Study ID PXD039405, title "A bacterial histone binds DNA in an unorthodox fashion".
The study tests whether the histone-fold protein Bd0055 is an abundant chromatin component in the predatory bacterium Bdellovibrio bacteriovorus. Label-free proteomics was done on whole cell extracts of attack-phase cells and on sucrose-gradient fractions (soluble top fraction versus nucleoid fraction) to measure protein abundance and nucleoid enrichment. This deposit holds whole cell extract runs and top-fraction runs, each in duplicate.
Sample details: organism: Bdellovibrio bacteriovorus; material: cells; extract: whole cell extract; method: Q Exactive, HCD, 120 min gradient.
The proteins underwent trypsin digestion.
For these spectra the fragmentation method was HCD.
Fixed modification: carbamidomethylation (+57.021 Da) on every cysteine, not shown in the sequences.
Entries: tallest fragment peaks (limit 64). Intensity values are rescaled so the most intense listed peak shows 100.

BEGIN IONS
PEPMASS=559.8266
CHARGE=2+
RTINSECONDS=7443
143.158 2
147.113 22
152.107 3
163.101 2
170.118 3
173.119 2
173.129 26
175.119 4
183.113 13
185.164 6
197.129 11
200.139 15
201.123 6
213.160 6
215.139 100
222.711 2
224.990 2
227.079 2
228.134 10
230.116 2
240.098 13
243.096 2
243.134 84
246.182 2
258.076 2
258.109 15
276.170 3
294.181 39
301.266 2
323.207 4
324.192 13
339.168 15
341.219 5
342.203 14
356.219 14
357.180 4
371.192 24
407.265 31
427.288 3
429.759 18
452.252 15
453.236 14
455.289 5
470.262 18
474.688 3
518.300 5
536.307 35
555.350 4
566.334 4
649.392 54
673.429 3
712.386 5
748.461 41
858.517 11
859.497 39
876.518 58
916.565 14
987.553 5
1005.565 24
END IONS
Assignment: LEQVLELFK, probability 98%
Modified residues: none | Elemental formula: C53H87N11O15 | Monoisotopic mass: 1117.6383 Da | Observed mass: 1117.639 Da | Order not fixed by the main ion series: none
Identified fragments:
m/z 147.113: y1
m/z 185.164: int VL-28
m/z 200.139: int QV-28
m/z 213.160: int VL
m/z 215.139: a2
m/z 228.134: int QV
m/z 230.116: int EQ-28
m/z 240.098: int EQ-18
m/z 243.134: b2
m/z 258.109: int EQ
m/z 276.170: y2-18
m/z 294.181: y2
m/z 324.192: int VLE-18
m/z 341.219: int QVL
m/z 342.203: int VLE
m/z 356.219: int LEL
m/z 371.192: b3
m/z 407.265: y3
m/z 429.759: y7-18(2+)
m/z 452.252: b4-18
m/z 453.236: b4-17
m/z 455.289: int VLEL
m/z 470.262: b4
m/z 518.300: y4-18
m/z 536.307: y4
m/z 649.392: y5
m/z 712.386: b6
m/z 748.461: y6
m/z 858.517: y7-18
m/z 859.497: y7-17
m/z 876.518: y7
m/z 987.553: y8-18
m/z 1005.565: y8